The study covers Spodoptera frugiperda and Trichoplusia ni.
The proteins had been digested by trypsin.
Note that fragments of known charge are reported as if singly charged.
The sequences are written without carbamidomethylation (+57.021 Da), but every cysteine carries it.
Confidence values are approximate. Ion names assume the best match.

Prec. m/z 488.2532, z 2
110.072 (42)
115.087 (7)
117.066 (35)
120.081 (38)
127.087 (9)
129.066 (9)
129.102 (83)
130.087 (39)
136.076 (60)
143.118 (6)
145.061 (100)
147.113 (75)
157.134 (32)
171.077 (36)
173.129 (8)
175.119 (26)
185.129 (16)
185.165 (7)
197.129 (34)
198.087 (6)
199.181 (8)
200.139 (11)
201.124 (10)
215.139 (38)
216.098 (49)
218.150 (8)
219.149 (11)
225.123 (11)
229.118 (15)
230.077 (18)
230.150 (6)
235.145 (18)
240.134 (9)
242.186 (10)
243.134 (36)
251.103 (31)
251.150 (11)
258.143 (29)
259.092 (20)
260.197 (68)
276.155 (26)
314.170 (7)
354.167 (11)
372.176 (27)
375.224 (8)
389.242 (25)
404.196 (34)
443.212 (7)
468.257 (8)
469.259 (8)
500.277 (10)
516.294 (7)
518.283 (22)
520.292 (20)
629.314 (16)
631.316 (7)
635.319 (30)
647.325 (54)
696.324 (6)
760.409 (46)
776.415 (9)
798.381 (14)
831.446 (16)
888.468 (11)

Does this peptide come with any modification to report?
Nope.

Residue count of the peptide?
9 residues.

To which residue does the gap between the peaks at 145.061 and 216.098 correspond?
The match is alanine (A): gap 71.037, residue mass 71.037.

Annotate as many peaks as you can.
- 117.066: a2
- 129.102: y1-H2O
- 130.087: y1-NH3
- 145.061: b2
- 147.113: y1
- 198.087: b3-H2O
- 216.098: b3
- 258.143: y2-H2O
- 276.155: y2
- 314.170: ALE internal
- 354.167: LEE-H2O internal
- 372.176: LEE internal
- 389.242: y3
- 443.212: ALEE internal
- 500.277: y4-H2O
- 518.283: y4
- 629.314: y5-H2O
- 647.325: y5
- 760.409: y6
- 831.446: y7
- 888.468: y8

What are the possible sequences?
SGALEELEK - 0.99

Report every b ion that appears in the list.
b2 and b3.

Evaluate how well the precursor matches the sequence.
m/z calculated: 488.2533. Resulting error: -0.2 ppm.

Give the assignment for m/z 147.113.
The peak at m/z 147.113 comes from y1, that is, the last residue (K), charge 1+.

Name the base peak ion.
Assignment for m/z 145.061: b2, i.e. the first 2 residues (SG), charge 1+.